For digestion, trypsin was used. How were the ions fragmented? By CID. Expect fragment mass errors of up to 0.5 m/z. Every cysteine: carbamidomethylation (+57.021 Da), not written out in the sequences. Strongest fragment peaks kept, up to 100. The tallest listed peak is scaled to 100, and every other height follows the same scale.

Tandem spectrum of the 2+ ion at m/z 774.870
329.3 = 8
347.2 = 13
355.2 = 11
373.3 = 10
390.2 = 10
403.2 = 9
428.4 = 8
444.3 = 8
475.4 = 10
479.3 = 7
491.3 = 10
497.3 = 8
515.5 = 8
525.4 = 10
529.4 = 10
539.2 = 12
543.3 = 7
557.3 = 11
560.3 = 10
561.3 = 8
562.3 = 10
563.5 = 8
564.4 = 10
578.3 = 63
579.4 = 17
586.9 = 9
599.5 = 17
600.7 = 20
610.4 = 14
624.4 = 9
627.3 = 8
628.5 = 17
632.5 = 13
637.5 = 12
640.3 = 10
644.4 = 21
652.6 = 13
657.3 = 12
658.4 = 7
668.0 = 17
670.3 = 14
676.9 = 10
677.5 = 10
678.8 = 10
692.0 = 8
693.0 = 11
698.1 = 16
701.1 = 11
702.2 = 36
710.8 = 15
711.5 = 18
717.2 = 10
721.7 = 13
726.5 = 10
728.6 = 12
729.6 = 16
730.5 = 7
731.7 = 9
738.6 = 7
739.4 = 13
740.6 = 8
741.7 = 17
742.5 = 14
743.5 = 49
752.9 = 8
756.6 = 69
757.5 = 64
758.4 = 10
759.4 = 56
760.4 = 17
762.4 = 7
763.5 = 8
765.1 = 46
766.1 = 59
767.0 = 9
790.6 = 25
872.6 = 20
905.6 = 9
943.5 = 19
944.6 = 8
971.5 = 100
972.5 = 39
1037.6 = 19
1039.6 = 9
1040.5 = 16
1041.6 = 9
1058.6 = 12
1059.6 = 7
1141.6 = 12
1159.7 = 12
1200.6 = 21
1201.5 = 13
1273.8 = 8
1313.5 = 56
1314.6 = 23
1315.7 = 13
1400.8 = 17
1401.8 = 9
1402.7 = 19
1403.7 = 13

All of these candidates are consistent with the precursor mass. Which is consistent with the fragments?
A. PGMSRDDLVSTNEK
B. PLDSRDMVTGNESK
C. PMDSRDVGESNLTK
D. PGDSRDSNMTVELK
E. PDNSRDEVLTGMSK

A. The number of matched b and y ions is 21 for A, 5 for B, 6 for C, 6 for D and 6 for E.

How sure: 99%
Fragment annotation: 390.2 = y3, 491.3 = y4, 578.3 = y5, 677.5 = y6, 790.6 = y7, 905.6 = y8, 632.5 = y11^2+, 698.1 = y12^2+, 726.5 = y13^2+, 529.4 = b5, 644.4 = b6, 759.4 = b7, 971.5 = b9, 1058.6 = b10, 1402.7 = b13, 702.2 = b13^2+, 560.3 = y5-H2O, 355.2 = b4-H2O, 627.3 = b6-NH3, 1040.5 = b10-H2O, 1141.6 = b11-H2O, 373.3 = b4 or y3-NH3, 1159.7 = b11 or y10-NH3, 766.1 = prec-H2O^2+, 579.4 = y5 isotope, 760.4 = b7 isotope, 972.5 = b9 isotope, 1059.6 = b10 isotope, 1403.7 = b13 isotope